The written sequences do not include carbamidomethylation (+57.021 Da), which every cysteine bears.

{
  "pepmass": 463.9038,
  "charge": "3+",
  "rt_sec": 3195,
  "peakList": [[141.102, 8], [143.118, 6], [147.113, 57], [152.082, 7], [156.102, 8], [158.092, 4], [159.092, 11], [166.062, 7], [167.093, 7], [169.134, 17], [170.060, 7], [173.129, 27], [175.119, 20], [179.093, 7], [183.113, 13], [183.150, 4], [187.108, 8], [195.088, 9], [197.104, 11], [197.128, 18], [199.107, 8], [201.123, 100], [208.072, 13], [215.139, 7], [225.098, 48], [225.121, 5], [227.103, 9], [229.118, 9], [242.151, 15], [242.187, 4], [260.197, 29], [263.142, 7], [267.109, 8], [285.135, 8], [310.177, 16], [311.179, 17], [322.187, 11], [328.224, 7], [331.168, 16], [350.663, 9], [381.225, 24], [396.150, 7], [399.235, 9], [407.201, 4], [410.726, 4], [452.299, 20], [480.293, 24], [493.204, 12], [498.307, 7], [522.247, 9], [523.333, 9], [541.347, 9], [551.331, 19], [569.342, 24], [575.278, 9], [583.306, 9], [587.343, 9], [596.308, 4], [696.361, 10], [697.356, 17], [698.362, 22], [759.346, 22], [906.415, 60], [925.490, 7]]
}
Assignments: 147.113 (y1 +K), 260.197 (y2 +L), 583.306 (y10(2+)), 225.098 (b2 +SH), 350.663 (b6(2+)), 407.201 (b7(2+) +L), 242.187 (y2-H2O), 197.104 (a2)
What it could be:
#1 SHFGRDLMADLK	highly likely
Modified residues: none | Molecular formula: C60H96N18O18S | Theoretical neutral mass: 1388.6871 Da | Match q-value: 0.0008 | Organism: Equus caballus | Neutral mass: 1388.690 Da

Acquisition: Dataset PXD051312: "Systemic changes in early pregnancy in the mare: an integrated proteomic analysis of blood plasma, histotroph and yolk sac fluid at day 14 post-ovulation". Organism(s): Equus caballus. Digestion protease: trypsin. The experiment used HCD for fragmentation.